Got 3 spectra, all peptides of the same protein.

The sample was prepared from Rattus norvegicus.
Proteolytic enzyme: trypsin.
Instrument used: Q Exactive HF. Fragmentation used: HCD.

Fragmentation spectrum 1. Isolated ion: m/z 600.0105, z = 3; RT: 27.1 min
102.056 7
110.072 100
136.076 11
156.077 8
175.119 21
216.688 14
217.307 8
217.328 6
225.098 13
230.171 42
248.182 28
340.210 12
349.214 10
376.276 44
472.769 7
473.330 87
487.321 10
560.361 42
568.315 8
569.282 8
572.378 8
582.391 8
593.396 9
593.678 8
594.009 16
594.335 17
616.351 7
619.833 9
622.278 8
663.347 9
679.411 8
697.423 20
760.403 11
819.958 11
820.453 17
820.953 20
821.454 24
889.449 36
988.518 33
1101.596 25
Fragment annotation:
  102.056 immonium E
  110.072 immonium H
  225.098 int HS
  230.171 tag ion
  340.210 y4-H2O²⁺
  349.214 y4²⁺
  376.276 y1
  473.330 y2
  560.361 y3
  594.009 p-H2O³⁺
  594.335 p-NH3³⁺
  616.351 b4
  619.833 b10²⁺
  663.347 b11²⁺
  679.411 y4-H2O
  697.423 y4
  760.403 b6
  889.449 b7
  988.518 b8
  1101.596 b9
Hits: {"(+229.16)-VESASGEVLHSPK(+229.16)": 0.99}

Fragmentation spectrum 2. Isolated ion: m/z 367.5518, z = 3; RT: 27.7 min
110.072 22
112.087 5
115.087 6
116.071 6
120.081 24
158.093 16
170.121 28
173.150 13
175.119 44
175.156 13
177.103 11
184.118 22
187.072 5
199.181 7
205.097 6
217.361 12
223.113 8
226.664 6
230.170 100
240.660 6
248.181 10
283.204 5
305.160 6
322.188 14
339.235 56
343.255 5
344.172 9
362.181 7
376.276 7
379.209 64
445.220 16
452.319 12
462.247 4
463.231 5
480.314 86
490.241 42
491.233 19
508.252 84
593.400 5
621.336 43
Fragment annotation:
  110.072 immonium H
  112.087 immonium R-NH3
  120.081 immonium F
  158.093 y1-NH3
  175.119 y1
  177.103 int GF-CO
  184.118 b1²⁺
  187.072 int Q(+0.98)G
  205.097 int GF
  230.170 tag ion
  240.660 b2²⁺
  305.160 y2-NH3
  322.188 y2
  339.235 a1
  362.181 y3-NH3
  379.209 y3
  452.319 a2
  480.314 b2
  490.241 y4-H2O
  508.252 y4
  593.400 b3
  621.336 y5
Hits: {"(+229.16)-HLLQ(+0.98)GFR": 0.99}

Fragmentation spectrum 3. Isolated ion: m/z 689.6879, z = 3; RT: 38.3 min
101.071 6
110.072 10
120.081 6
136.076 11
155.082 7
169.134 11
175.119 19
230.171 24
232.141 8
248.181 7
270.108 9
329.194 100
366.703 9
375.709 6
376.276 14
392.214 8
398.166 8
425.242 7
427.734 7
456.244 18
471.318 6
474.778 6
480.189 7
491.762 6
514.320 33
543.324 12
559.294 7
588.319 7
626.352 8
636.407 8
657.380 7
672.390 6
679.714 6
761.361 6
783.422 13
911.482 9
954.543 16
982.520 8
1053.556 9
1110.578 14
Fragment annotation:
  101.071 immonium Q
  155.082 int PG
  175.119 y1
  230.171 tag ion
  232.141 y2
  270.108 int PGD
  329.194 y3
  398.166 int QPGD
  480.189 y4
  514.320 b3
  761.361 y7
  783.422 b6
  911.482 b8
  982.520 b9
  1053.556 b10
  1110.578 b11
Hits: {"(+229.16)-VGQPGDAGAAGPVAPLC(+47.98)PGR": 0.90}

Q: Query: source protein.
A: Alpha-2-HS-glycoprotein (Ahsg, P24090).

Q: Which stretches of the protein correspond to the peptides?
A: HLLQGFR (51-57), VESASGEVLHSPK (314-326), VGQPGDAGAAGPVAPLCPGR (327-346).

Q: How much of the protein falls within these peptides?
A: covered=40; length=352 residues; coverage=11%